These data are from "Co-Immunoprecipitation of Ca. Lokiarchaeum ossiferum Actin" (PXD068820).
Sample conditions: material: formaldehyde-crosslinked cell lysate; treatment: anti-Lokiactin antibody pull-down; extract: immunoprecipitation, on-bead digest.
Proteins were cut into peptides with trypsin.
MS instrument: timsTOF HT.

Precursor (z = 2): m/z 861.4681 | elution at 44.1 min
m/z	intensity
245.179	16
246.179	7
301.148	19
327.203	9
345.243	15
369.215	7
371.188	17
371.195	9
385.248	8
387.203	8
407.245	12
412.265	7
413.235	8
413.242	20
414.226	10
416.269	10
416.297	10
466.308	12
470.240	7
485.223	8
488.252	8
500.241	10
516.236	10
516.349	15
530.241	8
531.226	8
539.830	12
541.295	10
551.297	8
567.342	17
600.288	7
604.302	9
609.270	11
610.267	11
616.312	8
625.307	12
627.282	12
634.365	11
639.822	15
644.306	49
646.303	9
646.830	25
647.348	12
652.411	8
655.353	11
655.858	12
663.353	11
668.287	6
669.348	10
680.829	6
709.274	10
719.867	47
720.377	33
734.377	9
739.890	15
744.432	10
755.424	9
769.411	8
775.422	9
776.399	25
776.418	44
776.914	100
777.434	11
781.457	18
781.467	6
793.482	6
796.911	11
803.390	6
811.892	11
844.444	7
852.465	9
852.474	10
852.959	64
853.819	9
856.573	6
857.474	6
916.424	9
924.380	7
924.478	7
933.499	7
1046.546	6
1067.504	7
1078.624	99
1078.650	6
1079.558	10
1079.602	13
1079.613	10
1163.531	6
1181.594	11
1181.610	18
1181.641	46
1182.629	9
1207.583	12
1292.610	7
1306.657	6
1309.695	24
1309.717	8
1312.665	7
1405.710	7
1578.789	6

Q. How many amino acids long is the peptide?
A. Number of residues: 16.

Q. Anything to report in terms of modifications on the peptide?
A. No, nothing to report.

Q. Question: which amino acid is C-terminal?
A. That is lysine (K).

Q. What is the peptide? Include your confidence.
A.
  GIIEQCPSIEHVAVVK (0.99)

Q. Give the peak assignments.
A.
mz,ion
246.18,y2
345.24,y3
652.41,y6
781.46,y7
1078.62,y10
1181.64,y11
1309.70,y12
655.35,y12^2
719.87,y13^2
776.42,y14^2
413.24,b4
541.30,b5
644.31,b6
1207.58,b11
604.30,b11^2
1306.66,b12
646.83,y12-NH3^2
627.28,b6-NH3
680.83,b13-NH3^2
385.25,a4
616.31,a6
852.47,precursor-H2O^2
852.96,precursor-NH3^2
371.20,internal IEQ
655.86,y12^2 13C